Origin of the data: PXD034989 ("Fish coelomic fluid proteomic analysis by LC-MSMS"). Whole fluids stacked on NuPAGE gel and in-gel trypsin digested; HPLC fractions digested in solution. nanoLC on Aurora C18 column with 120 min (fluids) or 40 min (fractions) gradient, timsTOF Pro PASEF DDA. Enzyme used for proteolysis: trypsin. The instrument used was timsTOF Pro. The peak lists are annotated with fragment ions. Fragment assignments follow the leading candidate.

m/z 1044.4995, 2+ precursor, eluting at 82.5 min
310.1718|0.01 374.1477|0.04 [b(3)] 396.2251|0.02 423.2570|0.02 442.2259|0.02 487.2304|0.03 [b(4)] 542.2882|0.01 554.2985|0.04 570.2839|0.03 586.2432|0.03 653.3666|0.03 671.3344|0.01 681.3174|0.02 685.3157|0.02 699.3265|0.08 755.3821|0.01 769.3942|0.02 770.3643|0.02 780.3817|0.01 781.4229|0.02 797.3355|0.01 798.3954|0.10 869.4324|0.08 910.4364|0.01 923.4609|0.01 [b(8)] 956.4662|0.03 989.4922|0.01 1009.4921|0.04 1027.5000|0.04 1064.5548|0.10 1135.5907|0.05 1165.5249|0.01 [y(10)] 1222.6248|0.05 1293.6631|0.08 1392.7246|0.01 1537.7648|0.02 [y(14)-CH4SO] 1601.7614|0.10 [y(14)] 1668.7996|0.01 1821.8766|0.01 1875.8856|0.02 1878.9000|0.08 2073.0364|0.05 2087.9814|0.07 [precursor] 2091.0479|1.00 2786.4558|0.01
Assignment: NVC(cam)LPPEIPDGMM(ox)LFPNK (prob. 30%); or NVC(cam)LPPEIPDGM(ox)MLFPNK (prob. 30%); or other (prob. 40%)
Too few site-determining ions to place the modification firmly.
Observed mass: 2086.984 Da